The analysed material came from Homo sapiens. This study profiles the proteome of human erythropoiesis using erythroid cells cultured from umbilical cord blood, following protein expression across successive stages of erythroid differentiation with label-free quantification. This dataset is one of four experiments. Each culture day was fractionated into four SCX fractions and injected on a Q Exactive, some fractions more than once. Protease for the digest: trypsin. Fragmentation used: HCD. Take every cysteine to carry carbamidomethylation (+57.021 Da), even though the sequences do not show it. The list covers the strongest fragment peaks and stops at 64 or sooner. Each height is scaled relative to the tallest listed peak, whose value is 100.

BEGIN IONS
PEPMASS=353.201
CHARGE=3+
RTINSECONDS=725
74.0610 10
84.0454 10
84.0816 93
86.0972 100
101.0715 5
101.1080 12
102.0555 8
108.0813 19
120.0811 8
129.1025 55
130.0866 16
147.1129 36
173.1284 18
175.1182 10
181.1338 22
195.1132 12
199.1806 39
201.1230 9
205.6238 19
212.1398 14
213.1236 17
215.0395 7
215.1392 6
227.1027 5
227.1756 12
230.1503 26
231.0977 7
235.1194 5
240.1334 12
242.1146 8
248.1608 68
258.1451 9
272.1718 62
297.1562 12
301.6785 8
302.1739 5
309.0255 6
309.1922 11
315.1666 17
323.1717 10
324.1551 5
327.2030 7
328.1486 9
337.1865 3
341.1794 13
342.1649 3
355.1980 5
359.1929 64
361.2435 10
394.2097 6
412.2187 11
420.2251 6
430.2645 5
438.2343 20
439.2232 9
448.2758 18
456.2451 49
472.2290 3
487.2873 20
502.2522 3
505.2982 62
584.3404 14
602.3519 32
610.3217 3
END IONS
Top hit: KTEPPGSITK
How sure: 99%
Could also be: none close
Modified residues: none
Chemical formula: C46H80N12O16
Bond coverage: 8 of 9
Protein: Hemogen (HEMGN, Q9BXL5)
Protein positions: 107-116
Taxon: Homo sapiens
Order not fixed by the main ion series: K1-T2
Explained peaks:
147.11 y1
74.06 y1(2+)
248.16 y2
361.24 y3
448.28 y4
505.30 y5
602.35 y6
301.68 y6(2+)
230.15 b2
359.19 b3
456.25 b4
610.32 b6
129.10 y1-H2O
130.09 y1-NH3
430.26 y4-H2O
487.29 y5-H2O
584.34 y6-H2O
212.14 b2-H2O
213.12 b2-NH3
341.18 b3-H2O
342.16 b3-NH3
438.23 b4-H2O
439.22 b4-NH3
101.11 a1
173.13 SI-CO internal
195.11 PP internal
201.12 SI internal
215.14 IT internal
227.10 EP internal
231.10 TE internal
240.13 GSI-H2O internal
242.11 PGS internal
258.15 GSI internal
302.17 SIT internal
324.16 EPP internal
328.15 TEP internal
355.20 PGSI internal
84.05 Imm-E-H2O
84.08 Imm-K-NH3
86.10 Imm-L/I
102.06 Imm-E